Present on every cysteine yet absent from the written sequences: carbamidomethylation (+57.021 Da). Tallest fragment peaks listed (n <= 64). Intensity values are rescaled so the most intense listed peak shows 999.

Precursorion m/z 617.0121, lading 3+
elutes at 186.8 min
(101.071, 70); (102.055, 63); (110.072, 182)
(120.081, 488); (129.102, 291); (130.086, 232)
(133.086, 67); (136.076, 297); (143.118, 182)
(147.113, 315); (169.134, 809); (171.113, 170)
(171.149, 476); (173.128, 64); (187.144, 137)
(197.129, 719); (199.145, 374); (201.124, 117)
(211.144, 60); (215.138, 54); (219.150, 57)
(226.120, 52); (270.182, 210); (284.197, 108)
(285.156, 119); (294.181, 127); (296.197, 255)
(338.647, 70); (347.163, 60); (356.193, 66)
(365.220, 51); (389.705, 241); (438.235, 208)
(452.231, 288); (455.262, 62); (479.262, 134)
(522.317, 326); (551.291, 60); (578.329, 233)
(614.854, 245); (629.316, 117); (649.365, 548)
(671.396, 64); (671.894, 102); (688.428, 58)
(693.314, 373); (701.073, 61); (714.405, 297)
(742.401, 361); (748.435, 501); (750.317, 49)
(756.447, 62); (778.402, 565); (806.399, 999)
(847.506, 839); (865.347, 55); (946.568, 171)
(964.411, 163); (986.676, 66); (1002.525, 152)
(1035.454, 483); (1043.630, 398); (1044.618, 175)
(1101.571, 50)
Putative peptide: NARM(+15.99)FGIPVVVAVNAFK
Conf.: 99%
Chemical formula: C85H137N23O21S
Theoretical neutral mass: 1848.0080 Da
Precursor error: +3.5 ppm
Explained intensity: 75%
Backbone bonds with an ion: 11 of 16
Protein: C-1-tetrahydrofolate synthase, cytoplasmic (MTHFD1, P11586)
Protein positions: 744-760
Species: Homo sapiens
Observed mass: 1848.014 Da
Order not shown by the fragments: N1-G6
Peaks accounted for:
- imm. F, 120.081
- y1-H2O, 129.102
- y1-NH3, 130.086
- internal-GI-CO, 143.118
- y1, 147.113
- internal-PV-CO, 169.134
- internal-GI, 171.113
- internal-VV-CO, 171.149
- internal-PV, 197.129
- internal-VV, 199.145
- internal-IP, 211.144
- internal-VVA, 270.182
- internal-AVN, 285.156
- y2, 294.181
- internal-PVV, 296.197
- b6-NH3^2, 338.647
- b6^2, 347.163
- internal-AVNA, 356.193
- y3, 365.220
- b8^2, 452.231
- y4, 479.262
- y10^2, 522.317
- b10^2, 551.291
- y5, 578.329
- b6-CH4SO, 629.316
- y6, 649.365
- b6, 693.314
- b7-CH4SO, 742.401
- y7, 748.435
- a7, 778.402
- b7, 806.399
- y8, 847.506
- y9, 946.568
- b9, 1002.525
- y10, 1043.630

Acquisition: The material is from Homo sapiens. Conditions of this sample: method: Q Exactive, LC-MS/MS. Fragmentation method: HCD.